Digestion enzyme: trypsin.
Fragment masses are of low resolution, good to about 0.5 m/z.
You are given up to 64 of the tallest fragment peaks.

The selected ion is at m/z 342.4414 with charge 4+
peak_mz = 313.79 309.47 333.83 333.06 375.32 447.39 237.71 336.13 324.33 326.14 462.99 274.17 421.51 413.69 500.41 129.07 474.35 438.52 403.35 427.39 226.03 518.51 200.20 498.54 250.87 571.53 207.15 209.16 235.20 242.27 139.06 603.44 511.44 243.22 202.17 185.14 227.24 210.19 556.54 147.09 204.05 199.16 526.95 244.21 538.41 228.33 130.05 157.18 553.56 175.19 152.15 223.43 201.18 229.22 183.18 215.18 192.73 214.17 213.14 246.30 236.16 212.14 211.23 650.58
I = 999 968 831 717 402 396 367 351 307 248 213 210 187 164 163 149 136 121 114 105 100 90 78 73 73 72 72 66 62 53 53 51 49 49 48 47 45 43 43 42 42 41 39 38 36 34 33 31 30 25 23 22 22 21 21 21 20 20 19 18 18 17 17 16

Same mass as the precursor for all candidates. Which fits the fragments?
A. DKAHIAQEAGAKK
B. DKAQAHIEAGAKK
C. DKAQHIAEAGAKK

Answer B: DKAQAHIEAGAKK. Matched fragment ions of the b and y series: 12 for A, 14 for B and 12 for C.

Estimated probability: 0.99
Labelled peaks:
ion	m/z
y1	147.09
y4	403.35
y5	474.35
y5(2+)	237.71
y6	603.44
y8(2+)	427.39
y9(2+)	462.99
y10(2+)	526.95
y11(3+)	375.32
b6(2+)	326.14
b8(2+)	447.39
y1-H2O	129.07
b2-H2O	226.03
b8-H2O(2+)	438.52